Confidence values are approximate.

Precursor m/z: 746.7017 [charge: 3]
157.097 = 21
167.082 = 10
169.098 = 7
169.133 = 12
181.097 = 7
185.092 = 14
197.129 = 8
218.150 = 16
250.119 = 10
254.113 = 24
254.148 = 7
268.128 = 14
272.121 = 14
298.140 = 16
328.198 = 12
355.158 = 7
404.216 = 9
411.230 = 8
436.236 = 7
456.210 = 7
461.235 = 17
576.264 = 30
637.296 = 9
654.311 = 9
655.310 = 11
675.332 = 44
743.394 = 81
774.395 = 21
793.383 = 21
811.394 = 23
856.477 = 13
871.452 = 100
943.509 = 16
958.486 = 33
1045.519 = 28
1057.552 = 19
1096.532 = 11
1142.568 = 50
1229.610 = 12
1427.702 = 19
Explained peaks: 218.150 -> y2 +AK | 461.235 -> y4 +QD | 576.264 -> y5 +D | 675.332 -> y6 +V | 774.395 -> y7 +V | 871.452 -> y8 +P | 958.486 -> y9 +S | 1045.519 -> y10 +S | 1142.568 -> y11 +P | 1229.610 -> y12 +S | 1427.702 -> y14 +PT | 157.097 -> b2 +GV | 811.394 -> b10 | 1096.532 -> b13 +PTS | 793.383 -> b10-H2O | 167.082 -> internal SP-H2O | 169.098 -> internal PA | 169.133 -> internal PV-CO | 185.092 -> internal SP | 197.129 -> internal PV | 298.140 -> internal PAE | 654.311 -> internal PVVDQD
Interpretation: GVAGATGPAEPTSPSSPVVDQDAK
Est. probability: 99%
Other candidates: nothing close
PTMs: none
Chemical formula: C94H152N26O37
Bonds covered: 12 of 23
Species: Verticillium dahliae

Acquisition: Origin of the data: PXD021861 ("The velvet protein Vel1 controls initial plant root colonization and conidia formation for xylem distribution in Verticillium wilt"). Source species: Verticillium dahliae JR2. Sample conditions: strain: JR2; material: mycelium; medium: potato dextrose medium; time: 72 h growth; extract: GFP-Trap affinity pull-down. Protease used: trypsin. MS used: Q Exactive HF. Charge deconvolution was applied to those fragments whose charge was readable.